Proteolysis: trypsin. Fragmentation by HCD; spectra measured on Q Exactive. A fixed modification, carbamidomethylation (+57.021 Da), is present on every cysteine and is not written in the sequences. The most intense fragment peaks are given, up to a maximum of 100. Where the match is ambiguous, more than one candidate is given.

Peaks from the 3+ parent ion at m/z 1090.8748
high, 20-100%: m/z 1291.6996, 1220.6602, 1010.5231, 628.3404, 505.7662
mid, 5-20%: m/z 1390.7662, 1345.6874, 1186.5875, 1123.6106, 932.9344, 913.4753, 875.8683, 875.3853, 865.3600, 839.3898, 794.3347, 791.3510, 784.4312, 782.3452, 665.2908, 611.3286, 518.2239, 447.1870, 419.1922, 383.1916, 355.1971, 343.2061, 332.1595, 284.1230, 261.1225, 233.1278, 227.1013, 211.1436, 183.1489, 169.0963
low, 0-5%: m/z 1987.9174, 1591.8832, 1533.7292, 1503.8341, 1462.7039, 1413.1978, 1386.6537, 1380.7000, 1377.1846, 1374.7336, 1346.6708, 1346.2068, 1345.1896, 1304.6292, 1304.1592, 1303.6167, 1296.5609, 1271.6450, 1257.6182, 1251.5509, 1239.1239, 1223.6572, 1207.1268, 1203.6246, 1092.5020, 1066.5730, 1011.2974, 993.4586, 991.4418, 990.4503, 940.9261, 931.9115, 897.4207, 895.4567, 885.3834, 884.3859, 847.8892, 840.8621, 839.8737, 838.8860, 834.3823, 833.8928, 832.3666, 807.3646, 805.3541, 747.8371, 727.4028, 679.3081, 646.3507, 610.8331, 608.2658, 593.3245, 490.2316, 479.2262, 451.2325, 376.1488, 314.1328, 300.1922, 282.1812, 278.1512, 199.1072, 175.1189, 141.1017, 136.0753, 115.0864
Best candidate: ADPYAFEAQM(+15.99)RPDTASLVAPLPEGVPSTPAR
Confidence in the match: 98%
Chemical formula: C144H224N38O47S
Bonds covered: 21 of 30
Stretches of unproven order: A1-P3, Q9-R11, P12-T14, P26-T28, P29-A30
Fragment assignments:
- 1220.6602: y(12)
- 1010.5231: y(10)
- 628.3404: y(6)
- 1291.6996: y(13)
- 505.7662: y(10)^2
- 518.2239: b(5)
- 332.1595: internal-PYA
- 784.4312: y(8)
- 233.1278: internal-PY-CO
- 261.1225: internal-PY
- 284.1230: b(3)
- 383.1916: internal-PEGV
- 183.1489: internal-PL-CO
- 665.2908: b(6)
- 1390.7662: y(14)
- 447.1870: b(4)
- 794.3347: b(7)
- 355.1971: y(7)-H2O^2
- 1123.6106: y(11)
- 343.2061: y(3)
- 211.1436: internal-PL
- 419.1922: a(4)
- 875.3853: b(16)-H2O^2
- 227.1013: internal-PE
- 1345.6874: y(26)-CH4SO^2 13C
- 875.8683: b(16)-NH3^2
- 169.0963: internal-AP
- 865.3600: b(8)
- 913.4753: y(9)
- 646.3507: y(13)^2
- 610.8331: y(12)^2
- 479.2262: internal-PYAF
- 608.2658: internal-PYAFE
- 136.0753: imm(Y)
- 931.9115: b(17)-H2O^2
- 1377.1846: y(26)^2
- 376.1488: internal-DPY
- 840.8621: b(15)^2
- 884.3859: b(16)^2
- 679.3081: internal-PYAFEA
- 593.3245: internal-PLPEGV
- 940.9261: b(17)^2
- 1296.5609: b(11)
- 1345.1896: y(26)-CH4SO^2
- 300.1922: internal-SLV
- 727.4028: y(7)
- 141.1017: internal-AP-CO
- 490.2316: a(5)
- 199.1072: internal-TP
- 1503.8341: y(15)
- 175.1189: y(1)
- 805.3541: b(14)^2
- 1203.6246: y(23)^2
- 314.1328: internal-PDT
- 895.4567: y(9)-H2O
- 282.1812: internal-APL
- 990.4503: b(18)^2